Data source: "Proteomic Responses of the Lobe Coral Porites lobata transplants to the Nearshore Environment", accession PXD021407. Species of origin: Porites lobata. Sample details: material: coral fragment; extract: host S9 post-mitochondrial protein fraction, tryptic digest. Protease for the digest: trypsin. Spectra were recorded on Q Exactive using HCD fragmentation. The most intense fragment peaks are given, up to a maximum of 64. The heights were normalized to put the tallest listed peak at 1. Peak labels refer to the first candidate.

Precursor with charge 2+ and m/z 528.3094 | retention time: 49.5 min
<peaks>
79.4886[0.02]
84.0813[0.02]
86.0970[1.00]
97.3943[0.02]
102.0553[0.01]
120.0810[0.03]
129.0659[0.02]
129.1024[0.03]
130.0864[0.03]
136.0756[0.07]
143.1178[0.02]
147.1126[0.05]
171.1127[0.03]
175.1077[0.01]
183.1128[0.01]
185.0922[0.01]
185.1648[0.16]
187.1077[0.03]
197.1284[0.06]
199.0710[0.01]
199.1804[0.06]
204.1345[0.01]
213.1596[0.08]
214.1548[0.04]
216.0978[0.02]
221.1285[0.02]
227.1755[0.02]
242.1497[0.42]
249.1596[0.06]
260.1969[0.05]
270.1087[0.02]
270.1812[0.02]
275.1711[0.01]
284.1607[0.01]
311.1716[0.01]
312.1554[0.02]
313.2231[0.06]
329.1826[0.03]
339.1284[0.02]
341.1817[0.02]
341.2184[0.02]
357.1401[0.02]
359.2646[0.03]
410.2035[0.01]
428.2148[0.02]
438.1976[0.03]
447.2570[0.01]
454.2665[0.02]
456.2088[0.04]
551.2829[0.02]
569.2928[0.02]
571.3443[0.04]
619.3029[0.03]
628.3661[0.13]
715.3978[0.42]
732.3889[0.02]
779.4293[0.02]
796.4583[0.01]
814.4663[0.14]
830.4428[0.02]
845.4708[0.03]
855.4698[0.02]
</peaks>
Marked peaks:
147.11 → y1
260.20 → y2
359.26 → y3
571.34 → y5
628.37 → y6
715.40 → y7
814.47 → y8
129.07 → b2
242.15 → b3
341.22 → b4
129.10 → y1-H2O
130.09 → y1-NH3
796.46 → y8-H2O
214.15 → a3
313.22 → a4
143.12 → int GL-CO
171.11 → int GL
185.16 → int LV-CO
187.11 → int VS
213.16 → int LV
270.11 → int GPD
270.18 → int GLV
312.16 → int PDV
341.18 → int VSGP
357.14 → int SGPD
84.08 → immonium K-NH3
86.10 → immonium L/I
Sequences that fit:
1. AGLVSGPDVLK, probability 99%
Mods: none
Calculated monoisotopic mass: 1054.6023 Da
Precursor mass error: +1.9 ppm
Matched intensity: 78%
Species: Porites lobata
Observed mass: 1054.604 Da